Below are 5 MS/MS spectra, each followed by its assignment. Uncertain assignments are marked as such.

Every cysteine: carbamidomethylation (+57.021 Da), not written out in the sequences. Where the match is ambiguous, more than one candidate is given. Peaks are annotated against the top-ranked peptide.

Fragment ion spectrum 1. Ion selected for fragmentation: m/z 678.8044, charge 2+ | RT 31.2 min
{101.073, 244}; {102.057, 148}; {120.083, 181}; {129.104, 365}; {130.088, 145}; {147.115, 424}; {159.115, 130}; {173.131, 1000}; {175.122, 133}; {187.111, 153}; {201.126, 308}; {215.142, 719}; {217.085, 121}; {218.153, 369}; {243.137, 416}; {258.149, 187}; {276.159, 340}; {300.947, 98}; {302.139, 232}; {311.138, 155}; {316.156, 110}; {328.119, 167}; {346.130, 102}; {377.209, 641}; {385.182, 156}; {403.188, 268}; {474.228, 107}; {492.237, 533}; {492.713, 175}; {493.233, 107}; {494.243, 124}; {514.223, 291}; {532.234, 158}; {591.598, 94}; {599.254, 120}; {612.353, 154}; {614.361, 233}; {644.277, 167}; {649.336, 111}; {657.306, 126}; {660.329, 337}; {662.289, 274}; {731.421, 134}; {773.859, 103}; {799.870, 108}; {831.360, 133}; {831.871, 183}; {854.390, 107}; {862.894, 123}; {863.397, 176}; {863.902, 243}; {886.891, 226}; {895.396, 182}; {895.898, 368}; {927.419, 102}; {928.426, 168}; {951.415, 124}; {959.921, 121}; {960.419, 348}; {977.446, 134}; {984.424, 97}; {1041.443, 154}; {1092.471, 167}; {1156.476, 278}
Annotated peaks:
173.13 a2
201.13 b2
1156.48 y10
492.71 y8++
1092.47 y10-CH4SO
1041.44 y9
977.45 y9-CH4SO
175.12 y1
657.31 y5
494.24 y4
316.16 b3
984.42 y8
Potential peptides: {"TVDGPDDYATM(+15.99)R": 0.90}

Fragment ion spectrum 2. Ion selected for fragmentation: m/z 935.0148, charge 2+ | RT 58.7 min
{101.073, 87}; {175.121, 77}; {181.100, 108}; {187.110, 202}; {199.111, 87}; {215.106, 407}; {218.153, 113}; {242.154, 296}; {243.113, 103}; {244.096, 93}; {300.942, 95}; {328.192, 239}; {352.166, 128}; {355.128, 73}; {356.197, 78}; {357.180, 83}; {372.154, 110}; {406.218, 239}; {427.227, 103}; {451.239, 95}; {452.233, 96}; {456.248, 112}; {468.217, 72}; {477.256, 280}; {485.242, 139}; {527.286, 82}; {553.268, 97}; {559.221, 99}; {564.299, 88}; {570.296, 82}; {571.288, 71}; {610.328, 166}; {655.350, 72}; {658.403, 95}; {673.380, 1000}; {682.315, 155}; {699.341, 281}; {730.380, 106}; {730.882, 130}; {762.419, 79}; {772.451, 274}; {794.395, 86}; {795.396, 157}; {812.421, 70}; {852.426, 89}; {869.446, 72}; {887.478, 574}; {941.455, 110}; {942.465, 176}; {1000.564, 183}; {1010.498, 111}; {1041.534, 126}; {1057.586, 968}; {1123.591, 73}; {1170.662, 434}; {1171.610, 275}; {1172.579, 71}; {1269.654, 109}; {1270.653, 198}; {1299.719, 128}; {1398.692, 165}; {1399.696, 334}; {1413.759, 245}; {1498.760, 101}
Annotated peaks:
673.38 y7
1057.59 y11
887.48 y9
1170.66 y12
215.11 b2
242.15 internal LQ
699.34 b6
477.26 y5
772.45 y8
1413.76 y14
328.19 b3
406.22 y4
187.11 a2
1000.56 y10
795.40 b7-NH3
682.32 b6-NH3
485.24 internal LQNE
1299.72 y13
218.15 y2
456.25 b4
372.15 internal QNE
243.11 internal QN
553.27 b5-NH3
244.10 internal NE
852.43 b8-NH3
101.07 immonium Q
357.18 internal NEL
570.30 b5
356.20 internal LQN
869.45 b8
812.42 b7
Potential peptides: {"DVLQNELGIDVPVAGMAK": 0.90}
Looks chimeric with: GLSDVEFIAAYSSDLQR/2 at m/z 935.98, with y1 175.12, y9 1010.50, y10 1123.59, y11 1270.65, y12 1399.70

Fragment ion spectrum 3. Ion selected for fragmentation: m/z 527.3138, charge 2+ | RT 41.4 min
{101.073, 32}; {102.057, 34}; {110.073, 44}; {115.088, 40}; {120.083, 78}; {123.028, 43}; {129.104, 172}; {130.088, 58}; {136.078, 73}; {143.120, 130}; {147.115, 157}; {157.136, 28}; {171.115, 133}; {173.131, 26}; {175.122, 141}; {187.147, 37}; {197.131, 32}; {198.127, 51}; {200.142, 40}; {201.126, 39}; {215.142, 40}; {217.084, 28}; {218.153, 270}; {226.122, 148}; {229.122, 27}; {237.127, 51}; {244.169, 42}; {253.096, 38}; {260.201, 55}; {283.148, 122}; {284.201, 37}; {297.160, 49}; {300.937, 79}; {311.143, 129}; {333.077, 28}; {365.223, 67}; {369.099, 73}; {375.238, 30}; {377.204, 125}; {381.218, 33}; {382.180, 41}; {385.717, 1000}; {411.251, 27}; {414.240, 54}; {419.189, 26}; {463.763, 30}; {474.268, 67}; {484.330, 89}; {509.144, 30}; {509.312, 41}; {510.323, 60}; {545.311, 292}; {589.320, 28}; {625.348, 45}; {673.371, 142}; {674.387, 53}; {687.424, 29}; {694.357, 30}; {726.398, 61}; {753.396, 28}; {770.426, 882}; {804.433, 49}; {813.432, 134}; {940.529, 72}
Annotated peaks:
385.72 y7++
770.43 y7
545.31 y5
226.12 internal PQ
673.37 y6
175.12 y1
171.12 b2
143.12 a2
377.20 y7-NH3++
940.53 y9
474.27 y4
198.13 internal PQ-CO
297.16 internal PQA
509.31 b5
201.13 internal VE-CO
284.20 b3
102.06 immonium E
101.07 immonium Q
753.40 y7-NH3
229.12 internal VE
Potential peptides: {"IGIPQAAVER": 0.99}

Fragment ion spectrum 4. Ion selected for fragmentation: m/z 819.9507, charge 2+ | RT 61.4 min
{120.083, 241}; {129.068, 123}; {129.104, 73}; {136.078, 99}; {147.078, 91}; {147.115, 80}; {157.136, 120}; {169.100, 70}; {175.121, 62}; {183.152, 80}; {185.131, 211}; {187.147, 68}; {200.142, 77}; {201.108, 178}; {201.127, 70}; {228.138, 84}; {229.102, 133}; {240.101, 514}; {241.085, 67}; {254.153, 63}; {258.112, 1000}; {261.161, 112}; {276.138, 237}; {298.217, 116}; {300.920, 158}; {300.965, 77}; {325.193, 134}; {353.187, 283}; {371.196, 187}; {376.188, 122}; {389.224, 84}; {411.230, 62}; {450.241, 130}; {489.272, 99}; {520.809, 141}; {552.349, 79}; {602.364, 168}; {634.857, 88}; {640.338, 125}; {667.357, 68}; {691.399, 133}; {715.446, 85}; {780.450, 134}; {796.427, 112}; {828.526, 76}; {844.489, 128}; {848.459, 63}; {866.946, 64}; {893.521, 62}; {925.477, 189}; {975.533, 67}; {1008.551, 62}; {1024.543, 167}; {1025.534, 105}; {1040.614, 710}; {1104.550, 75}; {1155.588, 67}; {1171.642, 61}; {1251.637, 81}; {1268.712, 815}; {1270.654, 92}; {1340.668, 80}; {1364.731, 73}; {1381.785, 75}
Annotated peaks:
258.11 b2
1268.71 y12
1040.61 y10
240.10 b2-H2O
353.19 b3-H2O
371.20 b3
201.11 internal PM-CO
602.36 y6
520.81 y10++
229.10 internal PM
691.40 y13++
450.24 b4-H2O
376.19 y4
261.16 y3
489.27 y5
634.86 y12++
715.45 y7
147.12 y1
552.35 internal PDLIL
828.53 y8
1381.79 y13
129.10 y1-H2O
667.36 internal PMPDLI
241.09 b2-NH3
1171.64 y11
Potential peptides: {"EQLPMPDLILIDGGK": 0.90}

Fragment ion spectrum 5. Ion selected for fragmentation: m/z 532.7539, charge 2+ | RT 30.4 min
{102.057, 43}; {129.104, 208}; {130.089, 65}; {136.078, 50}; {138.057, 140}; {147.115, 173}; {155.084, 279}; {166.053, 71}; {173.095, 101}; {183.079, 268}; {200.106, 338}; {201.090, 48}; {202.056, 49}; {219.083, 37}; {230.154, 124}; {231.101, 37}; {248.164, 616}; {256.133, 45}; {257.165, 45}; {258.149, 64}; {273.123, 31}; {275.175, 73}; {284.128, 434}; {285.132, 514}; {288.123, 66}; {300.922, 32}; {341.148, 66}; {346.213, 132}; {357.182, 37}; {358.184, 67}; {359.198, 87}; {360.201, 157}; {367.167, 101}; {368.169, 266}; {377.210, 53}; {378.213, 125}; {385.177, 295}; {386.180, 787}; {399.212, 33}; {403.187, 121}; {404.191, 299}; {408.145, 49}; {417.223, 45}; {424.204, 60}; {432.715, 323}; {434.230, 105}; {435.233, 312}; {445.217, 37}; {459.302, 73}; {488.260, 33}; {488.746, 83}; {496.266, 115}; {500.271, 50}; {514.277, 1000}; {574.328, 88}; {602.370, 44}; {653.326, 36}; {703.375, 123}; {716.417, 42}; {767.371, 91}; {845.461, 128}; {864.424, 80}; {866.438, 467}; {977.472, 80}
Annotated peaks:
248.16 y2
432.72 y7++
183.08 b2-H2O
129.10 y1-H2O
147.12 y1
230.15 y2-H2O
173.10 a2
767.37 y6
864.42 y7
130.09 y1-NH3
424.20 y7-NH3++
201.09 b2
102.06 a1
653.33 y5
Potential peptides: {"EAPNEEFTK": 0.80, "EAPNEFETK": 0.10}
Two adjacent residues could be the other way round.

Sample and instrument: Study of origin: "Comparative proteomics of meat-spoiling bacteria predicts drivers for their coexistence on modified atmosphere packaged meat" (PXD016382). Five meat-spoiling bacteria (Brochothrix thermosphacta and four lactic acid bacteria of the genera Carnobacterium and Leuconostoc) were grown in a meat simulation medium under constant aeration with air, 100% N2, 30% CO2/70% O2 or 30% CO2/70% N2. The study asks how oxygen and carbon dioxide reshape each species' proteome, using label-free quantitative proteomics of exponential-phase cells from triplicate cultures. The proteins had been digested by trypsin. Recorded with HCD fragmentation (instrument: Q Exactive HF-X).